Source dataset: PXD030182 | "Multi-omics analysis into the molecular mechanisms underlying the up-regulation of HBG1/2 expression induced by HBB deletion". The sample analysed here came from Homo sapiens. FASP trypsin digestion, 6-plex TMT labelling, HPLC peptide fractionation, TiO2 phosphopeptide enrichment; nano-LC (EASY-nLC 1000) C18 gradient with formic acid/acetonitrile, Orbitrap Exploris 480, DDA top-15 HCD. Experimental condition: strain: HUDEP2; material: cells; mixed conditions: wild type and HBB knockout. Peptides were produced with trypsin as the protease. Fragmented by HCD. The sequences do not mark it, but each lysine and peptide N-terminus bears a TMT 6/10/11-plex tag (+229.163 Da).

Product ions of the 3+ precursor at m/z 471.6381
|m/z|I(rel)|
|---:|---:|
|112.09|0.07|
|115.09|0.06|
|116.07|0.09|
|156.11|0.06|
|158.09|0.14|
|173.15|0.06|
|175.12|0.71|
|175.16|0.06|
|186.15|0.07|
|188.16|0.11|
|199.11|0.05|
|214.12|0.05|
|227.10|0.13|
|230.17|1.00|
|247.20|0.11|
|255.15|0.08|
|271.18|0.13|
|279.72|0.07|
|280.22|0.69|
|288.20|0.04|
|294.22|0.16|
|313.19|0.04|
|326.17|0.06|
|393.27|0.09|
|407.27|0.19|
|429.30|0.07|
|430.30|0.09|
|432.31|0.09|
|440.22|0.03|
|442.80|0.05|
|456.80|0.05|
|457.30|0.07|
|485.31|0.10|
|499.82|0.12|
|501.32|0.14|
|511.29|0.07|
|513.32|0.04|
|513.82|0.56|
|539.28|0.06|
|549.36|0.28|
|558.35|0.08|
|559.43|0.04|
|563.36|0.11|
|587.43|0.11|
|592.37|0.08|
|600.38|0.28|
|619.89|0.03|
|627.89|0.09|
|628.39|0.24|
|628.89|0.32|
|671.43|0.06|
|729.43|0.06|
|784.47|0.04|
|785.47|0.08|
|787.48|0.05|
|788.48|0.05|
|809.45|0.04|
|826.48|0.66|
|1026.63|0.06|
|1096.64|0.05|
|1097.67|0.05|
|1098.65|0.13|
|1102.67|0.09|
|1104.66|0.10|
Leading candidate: KPEVGGVIR (prob. 99%)
Chemical formula: C58[13C]8H115N15[15N]2O16
Calculated monoisotopic mass: 1411.8917 Da
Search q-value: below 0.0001
Protein: Large ribosomal subunit protein uL11m (MRPL11, Q9Y3B7)
Protein positions: 13-21
Organism: Homo sapiens
Identified fragments: cleaved tag = 230.17 | y1 = 175.12 | y8 = 826.48 | b6^2 = 513.82 | y6 = 600.38 | b3^2 = 407.27 | b1^2 = 294.22 | y1-17 = 158.09 | y5 = 501.32 | internal-PE = 227.10 | y2-17 = 271.18 | b1 = 587.43 | b7^2 = 563.36 | b5^2 = 485.31 | imm(R-17) = 112.09 | b6 = 1026.63 | internal-PEV = 326.17 | y7 = 729.43 | internal-PEVGGV = 539.28 | internal-VGG = 214.12 | b4^2 = 456.80 | internal-PE-28 = 199.11 | y8-17 = 809.45 | internal-VGGV = 313.19 | a1 = 559.43 | y2 = 288.20 | internal-PEVGG = 440.22